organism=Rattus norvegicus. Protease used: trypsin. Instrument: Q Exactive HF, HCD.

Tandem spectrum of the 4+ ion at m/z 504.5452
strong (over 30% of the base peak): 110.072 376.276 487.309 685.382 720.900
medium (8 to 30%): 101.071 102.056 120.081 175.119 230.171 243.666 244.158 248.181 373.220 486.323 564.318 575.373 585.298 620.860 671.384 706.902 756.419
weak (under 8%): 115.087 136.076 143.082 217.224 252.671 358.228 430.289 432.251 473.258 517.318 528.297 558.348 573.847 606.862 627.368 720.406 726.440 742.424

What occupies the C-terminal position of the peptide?
Lysine, symbol K.

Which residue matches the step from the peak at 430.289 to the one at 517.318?
The peaks are 87.029 apart, matching serine (S) with residue mass 87.032.

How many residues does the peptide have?
Length: 14 residues.

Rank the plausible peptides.
[TMT6plex]-TVSPDRLELEAAQK[TMT6plex]
Posterior probability: 99%

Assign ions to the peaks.
376.276 [y_1], 252.671 [y_2^2], 575.373 [y_3], 430.289 [b_2], 517.318 [b_3], 564.318 [b_8^2], 620.860 [b_9^2], 685.382 [b_10^2], 720.900 [b_11^2], 756.419 [b_12^2], 486.323 [y_2-H2O], 487.309 [y_2-NH3], 244.158 [y_2-NH3^2], 558.348 [y_3-NH3], 115.087 [int. AA-CO], 143.082 [int. AA], 101.071 [Imm-Q], 102.056 [Imm-E], 230.171 [cleaved tag]

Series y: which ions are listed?
y1, y2 and y3.

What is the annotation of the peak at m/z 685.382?
The peak at m/z 685.382 is b_10^2: the first 10 residues (TVSPDRLELE), charge 2+.